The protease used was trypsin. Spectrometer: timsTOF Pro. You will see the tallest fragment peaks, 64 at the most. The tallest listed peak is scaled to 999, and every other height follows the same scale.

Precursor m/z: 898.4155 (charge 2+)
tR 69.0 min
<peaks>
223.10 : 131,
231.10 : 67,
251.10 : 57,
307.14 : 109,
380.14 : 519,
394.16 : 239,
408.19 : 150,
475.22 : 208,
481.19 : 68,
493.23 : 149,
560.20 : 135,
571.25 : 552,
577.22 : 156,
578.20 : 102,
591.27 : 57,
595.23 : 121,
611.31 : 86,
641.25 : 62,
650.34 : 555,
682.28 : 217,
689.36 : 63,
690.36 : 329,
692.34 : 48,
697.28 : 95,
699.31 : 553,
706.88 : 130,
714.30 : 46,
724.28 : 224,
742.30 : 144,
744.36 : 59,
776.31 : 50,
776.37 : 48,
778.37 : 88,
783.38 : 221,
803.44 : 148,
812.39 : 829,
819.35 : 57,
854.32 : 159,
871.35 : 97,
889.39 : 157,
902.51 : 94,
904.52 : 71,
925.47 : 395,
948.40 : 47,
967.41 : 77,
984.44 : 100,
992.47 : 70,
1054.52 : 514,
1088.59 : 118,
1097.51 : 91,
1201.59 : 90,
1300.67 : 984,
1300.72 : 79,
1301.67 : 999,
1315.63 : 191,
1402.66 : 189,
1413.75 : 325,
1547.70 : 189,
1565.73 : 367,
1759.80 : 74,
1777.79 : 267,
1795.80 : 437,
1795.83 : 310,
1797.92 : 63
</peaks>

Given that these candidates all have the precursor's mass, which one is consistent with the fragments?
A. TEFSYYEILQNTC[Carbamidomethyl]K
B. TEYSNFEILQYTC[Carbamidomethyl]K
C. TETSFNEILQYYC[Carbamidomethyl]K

TEYSNFEILQYTC[Carbamidomethyl]K (B).

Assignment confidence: 99%
Matched peaks: {"y6": 812.39, "y5": 699.31, "y4": 571.25, "internal EYS": 380.14, "y8": 1054.52, "parent": 1795.80, "y7": 925.47, "y12": 1565.73, "b3": 394.16, "y12^2+": 783.38, "y5-NH3": 682.28, "y10": 1315.63, "y11": 1402.66, "y12-H2O": 1547.70, "b7-NH3": 854.32, "b5-H2O": 577.22, "y3": 408.19, "b6": 742.30, "b5": 595.23, "y2": 307.14, "b5-NH3": 578.20, "b7": 871.35, "b9": 1097.51, "y9": 1201.59, "b8-NH3": 967.41, "b4": 481.19, "b2": 231.10, "a6": 714.30}